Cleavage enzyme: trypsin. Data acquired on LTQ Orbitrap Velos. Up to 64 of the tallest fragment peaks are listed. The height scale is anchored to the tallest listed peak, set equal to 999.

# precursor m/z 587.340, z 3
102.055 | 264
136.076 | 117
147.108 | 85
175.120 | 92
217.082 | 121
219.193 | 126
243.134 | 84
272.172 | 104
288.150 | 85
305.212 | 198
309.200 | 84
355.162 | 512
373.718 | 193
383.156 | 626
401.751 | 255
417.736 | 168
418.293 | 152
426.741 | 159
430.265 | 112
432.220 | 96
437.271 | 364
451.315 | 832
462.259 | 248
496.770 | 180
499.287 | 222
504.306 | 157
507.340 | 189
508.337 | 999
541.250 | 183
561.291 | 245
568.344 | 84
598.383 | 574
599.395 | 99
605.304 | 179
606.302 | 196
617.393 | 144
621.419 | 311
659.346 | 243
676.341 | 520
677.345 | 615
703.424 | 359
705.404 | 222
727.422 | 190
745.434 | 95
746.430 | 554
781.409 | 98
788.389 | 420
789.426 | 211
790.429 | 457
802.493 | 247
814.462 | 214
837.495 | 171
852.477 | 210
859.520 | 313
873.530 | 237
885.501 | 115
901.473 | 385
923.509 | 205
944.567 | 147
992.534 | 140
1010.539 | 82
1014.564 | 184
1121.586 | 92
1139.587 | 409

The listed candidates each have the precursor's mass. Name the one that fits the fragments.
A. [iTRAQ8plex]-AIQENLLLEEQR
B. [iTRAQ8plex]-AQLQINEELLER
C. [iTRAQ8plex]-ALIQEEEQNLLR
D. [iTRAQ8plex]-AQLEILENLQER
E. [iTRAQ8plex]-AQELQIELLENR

D - [iTRAQ8plex]-AQLEILENLQER. Matched b and y ions: 5 for A, 3 for B, 3 for C, 10 for D and 4 for E.

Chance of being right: 0.90
Fragment assignments:
102.055  Imm-E
175.120  y1
305.212  cleaved tag
432.220  y3
504.306  b2
617.393  b3
659.346  y5
746.430  b4
788.389  y6
859.520  b5
901.473  y7
1014.564  y8
Probable second peptide in the scan: [iTRAQ8plex]-LADTFASEIGK[iTRAQ8plex]/3 at m/z 587.34, with y1 451.315, y2 508.337, y3 621.419, b4 705.404, y5 837.495, b5 852.477, b6 923.509, b7 1010.539, b8 1139.587